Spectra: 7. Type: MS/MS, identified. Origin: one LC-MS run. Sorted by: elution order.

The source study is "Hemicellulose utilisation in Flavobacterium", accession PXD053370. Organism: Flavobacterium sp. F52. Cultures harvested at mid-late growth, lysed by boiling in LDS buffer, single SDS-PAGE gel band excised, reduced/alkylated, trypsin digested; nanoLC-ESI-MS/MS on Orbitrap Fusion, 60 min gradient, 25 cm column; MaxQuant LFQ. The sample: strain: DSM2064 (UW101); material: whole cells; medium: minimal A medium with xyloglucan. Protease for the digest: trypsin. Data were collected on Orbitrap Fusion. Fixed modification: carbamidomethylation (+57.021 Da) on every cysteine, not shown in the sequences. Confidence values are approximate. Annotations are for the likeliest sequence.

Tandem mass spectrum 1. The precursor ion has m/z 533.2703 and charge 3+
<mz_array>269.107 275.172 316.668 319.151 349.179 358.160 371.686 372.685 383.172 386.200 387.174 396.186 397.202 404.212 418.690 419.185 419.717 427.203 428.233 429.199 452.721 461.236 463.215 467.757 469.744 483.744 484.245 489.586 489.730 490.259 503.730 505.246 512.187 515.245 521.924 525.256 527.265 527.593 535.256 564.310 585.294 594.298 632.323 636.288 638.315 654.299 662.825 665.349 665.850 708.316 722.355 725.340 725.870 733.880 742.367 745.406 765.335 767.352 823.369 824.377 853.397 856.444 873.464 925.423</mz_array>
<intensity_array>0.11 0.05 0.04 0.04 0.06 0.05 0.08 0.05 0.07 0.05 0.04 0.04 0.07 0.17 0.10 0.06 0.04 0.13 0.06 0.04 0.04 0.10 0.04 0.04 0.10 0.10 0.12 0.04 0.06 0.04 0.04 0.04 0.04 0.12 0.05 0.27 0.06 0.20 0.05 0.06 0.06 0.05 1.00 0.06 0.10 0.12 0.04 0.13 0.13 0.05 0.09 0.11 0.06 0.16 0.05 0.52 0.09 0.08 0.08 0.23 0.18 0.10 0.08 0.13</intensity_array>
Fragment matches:
275.172	y3
404.212	y4
632.323	y6
316.668	y6^2
745.406	y7
873.464	y8
665.349	y12^2
733.880	y13^2
489.586	y13^3
269.107	b2
397.202	b3
525.256	b4
654.299	b5
725.340	b6
853.397	b7
427.203	b7^2
483.744	b8^2
386.200	y4-H2O
515.245	y5-H2O
856.444	y8-NH3
428.233	y8-H2O^2
636.288	b5-H2O
708.316	b6-NH3
418.690	b7-NH3^2
527.265	parent-H2O^3
527.593	parent-NH3^3
358.160	internal-VEE
429.199	internal-VEEA
484.245	b8^2+i
665.850	y12^2+i
Top candidate: MHKQEAQIVEEAGK
Match probability: 99%

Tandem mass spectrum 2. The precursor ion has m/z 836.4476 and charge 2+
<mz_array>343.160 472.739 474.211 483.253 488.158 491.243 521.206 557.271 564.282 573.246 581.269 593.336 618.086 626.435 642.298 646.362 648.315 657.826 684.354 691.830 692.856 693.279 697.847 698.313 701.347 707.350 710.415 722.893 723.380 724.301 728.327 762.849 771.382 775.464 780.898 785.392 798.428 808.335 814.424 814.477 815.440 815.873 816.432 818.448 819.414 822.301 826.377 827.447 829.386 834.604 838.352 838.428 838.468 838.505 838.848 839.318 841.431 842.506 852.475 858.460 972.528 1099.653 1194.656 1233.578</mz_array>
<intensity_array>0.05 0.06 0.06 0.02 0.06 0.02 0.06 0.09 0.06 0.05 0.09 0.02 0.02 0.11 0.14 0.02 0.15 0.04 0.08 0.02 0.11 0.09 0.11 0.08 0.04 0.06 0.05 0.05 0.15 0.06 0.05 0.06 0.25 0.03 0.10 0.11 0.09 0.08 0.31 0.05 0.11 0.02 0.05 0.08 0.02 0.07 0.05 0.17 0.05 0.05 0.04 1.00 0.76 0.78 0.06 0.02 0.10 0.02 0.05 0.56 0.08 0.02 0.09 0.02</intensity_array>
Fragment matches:
858.460	y8
1099.653	y10
722.893	y13^2
573.246	b5
701.347	b6
814.424	b7
841.431	y8-NH3
771.382	y14-NH3^2
491.243	b9-NH3^2
648.315	b12-H2O^2
697.847	b13-H2O^2
827.447	parent-H2O^2
Top candidate: INSEEKIPSNNSVIK
Match probability: 90%

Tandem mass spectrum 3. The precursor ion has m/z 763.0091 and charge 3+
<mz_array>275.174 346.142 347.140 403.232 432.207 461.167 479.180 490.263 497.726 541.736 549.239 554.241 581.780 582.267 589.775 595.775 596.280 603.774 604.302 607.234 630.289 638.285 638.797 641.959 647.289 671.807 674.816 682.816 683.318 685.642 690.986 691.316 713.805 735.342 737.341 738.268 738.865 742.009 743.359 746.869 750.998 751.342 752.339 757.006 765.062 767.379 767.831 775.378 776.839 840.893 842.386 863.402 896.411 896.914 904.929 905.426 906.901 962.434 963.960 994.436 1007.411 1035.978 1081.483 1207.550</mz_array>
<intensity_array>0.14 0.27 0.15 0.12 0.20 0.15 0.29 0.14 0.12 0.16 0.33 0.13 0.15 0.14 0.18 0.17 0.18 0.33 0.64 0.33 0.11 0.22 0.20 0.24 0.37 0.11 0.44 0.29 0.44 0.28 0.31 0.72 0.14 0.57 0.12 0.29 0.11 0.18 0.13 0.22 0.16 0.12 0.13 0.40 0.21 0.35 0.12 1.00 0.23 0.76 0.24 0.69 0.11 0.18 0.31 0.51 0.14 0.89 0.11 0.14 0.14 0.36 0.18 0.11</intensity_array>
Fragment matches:
275.174	y3
403.232	y4
490.263	y5
604.302	y6
735.342	y7
863.402	y8
432.207	y8^2
994.436	y9
497.726	y9^2
1081.483	y10
674.816	y13^2
738.865	y14^2
767.379	y15^2
840.893	y16^2
904.929	y17^2
962.434	y18^2
641.959	y18^3
1035.978	y19^2
690.986	y19^3
479.180	b4
607.234	b5
554.241	b10^2
603.774	b11^2
647.289	b12^2
776.839	b14^2
581.780	y11-H2O^2
582.267	y11-NH3^2
896.411	y17-NH3^2
346.142	b3-H2O
461.167	b4-H2O
638.285	b12-H2O^2
767.831	b14-H2O^2
757.006	parent-H2O^3
347.140	internal-SMQ
691.316	y19^3+i
896.914	y17-NH3^2+i
905.426	y17^2+i
Top candidate: DTFDQM(+15.99)GKPAVSMQMNSQGAK
Match probability: 99%

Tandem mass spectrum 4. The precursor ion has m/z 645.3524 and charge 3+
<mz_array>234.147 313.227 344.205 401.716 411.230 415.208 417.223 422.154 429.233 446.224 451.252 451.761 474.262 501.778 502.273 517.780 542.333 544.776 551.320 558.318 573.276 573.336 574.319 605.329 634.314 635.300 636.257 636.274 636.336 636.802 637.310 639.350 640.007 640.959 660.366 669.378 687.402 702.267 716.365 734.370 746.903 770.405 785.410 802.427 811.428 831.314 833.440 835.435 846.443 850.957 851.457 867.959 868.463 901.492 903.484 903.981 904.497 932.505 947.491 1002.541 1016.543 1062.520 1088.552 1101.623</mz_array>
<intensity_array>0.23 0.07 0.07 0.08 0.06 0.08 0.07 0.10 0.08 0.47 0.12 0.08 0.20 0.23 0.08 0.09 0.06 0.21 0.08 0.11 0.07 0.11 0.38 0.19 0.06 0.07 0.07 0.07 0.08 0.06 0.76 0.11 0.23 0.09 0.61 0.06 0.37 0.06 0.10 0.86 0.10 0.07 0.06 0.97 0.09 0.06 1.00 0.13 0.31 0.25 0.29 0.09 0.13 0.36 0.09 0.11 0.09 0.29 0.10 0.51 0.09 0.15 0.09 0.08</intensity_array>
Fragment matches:
234.147	y2
446.224	y4
574.319	y5
687.402	y6
344.205	y6^2
802.427	y7
401.716	y7^2
901.492	y8
451.252	y8^2
1002.541	y9
501.778	y9^2
1101.623	y10
551.320	y10^2
746.903	y13^2
811.428	y14^2
867.959	y15^2
903.484	y16^2
313.227	b3
605.329	b5
734.370	b6
833.440	b7
417.223	b7^2
932.505	b8
850.957	b15^2
785.410	y7-NH3
716.365	b6-H2O
1016.543	b9-NH3
639.350	parent-H2O^3
422.154	internal-EYE
429.233	internal-EVVT
851.457	b15^2+i
868.463	y15^2+i
903.981	y16^2+i
Top candidate: KAIEYEVVTVDLKPDSK
Match probability: 99%
Likely also present: QTDTWSVGLER [z=2] - y5 573.336, y6 660.366, y7 846.443, y8 947.491, y9 1062.520

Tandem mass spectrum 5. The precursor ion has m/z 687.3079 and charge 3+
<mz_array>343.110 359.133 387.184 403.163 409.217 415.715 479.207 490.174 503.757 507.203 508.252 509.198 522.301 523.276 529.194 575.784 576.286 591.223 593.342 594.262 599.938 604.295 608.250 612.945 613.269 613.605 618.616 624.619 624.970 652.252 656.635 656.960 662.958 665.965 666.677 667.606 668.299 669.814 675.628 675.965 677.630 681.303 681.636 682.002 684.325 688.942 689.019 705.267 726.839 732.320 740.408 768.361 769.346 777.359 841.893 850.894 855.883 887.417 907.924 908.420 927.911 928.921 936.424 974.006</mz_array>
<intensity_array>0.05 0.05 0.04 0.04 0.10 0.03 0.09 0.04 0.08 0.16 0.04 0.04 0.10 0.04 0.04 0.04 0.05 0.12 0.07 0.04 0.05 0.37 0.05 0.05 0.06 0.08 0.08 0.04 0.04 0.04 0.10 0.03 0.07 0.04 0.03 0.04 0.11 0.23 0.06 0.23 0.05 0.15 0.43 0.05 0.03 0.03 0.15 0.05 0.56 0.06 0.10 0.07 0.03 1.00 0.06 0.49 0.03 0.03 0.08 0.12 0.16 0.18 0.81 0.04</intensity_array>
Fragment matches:
409.217	y3
522.301	y4
593.342	y5
740.408	y6
503.757	y8^2
575.784	y10^2
604.295	y11^2
669.814	y12^2
726.839	y13^2
777.359	y14^2
850.894	y15^2
907.924	y16^2
936.424	y17^2
624.619	y17^3
668.299	y18^3
507.203	b5
608.250	b6
768.361	y14-H2O^2
841.893	y15-H2O^2
927.911	y17-NH3^2
343.110	b4-NH3
490.174	b5-NH3
591.223	b6-NH3
705.267	b7-NH3
479.207	a5
681.303	parent-H2O^3
681.636	parent-NH3^3
576.286	y10^2+i
908.420	y16^2+i
Top candidate: GMGNFTNMGGSHEFAIAYR
Match probability: 99%

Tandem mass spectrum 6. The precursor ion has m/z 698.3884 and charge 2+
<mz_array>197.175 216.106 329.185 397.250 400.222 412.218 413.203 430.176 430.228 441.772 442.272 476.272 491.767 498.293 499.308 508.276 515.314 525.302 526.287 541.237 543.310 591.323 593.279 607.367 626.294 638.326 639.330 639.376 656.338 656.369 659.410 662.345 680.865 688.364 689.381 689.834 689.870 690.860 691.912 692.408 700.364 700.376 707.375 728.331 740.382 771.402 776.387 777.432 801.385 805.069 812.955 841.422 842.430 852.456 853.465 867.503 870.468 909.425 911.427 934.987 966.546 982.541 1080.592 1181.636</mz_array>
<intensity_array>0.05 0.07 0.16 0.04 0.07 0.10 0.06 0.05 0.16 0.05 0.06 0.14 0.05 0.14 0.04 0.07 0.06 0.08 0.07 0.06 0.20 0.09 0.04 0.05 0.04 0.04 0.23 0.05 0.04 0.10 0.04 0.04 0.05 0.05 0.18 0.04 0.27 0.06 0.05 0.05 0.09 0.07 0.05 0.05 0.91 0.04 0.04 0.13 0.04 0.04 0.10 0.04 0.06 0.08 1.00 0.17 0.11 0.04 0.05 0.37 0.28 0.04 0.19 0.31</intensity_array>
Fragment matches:
476.272	y4
639.330	y5
740.382	y6
853.465	y7
966.546	y8
1080.592	y9
1181.636	y10
591.323	y10^2
430.228	b4
543.310	b5
412.218	b4-H2O
413.203	b4-NH3
525.302	b5-H2O
526.287	b5-NH3
639.376	b6-NH3
515.314	a5
689.381	parent-H2O^2
689.870	parent-NH3^2
Top candidate: TITNIITYTDLK
Match probability: 99%

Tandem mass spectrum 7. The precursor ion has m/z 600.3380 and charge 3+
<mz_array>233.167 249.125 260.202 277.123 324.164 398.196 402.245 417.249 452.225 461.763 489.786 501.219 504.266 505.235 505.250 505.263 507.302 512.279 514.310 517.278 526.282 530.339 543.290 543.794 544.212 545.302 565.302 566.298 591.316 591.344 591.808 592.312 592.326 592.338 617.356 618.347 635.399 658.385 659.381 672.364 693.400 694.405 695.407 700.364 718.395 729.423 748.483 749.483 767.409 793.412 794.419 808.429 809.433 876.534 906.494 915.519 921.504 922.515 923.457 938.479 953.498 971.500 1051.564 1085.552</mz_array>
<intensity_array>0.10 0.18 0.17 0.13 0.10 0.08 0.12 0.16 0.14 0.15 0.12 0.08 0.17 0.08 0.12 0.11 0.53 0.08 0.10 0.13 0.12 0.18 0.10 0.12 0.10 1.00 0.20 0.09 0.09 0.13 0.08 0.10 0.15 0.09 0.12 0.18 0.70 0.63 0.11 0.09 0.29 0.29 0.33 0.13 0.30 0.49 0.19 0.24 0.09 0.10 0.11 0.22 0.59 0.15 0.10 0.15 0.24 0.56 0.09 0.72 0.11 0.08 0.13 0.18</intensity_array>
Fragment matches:
417.249	y4
545.302	y6
658.385	y7
729.423	y8
915.519	y10
971.500	b11
398.196	b5-H2O
953.498	b11-H2O
Top candidate: IASGSLGQGLSVALGAAQAK
Match probability: 90%
Likely also present: LFGYTIEDLK [z=2] - y4 504.266, y6 718.395, y8 938.479, y9 1085.552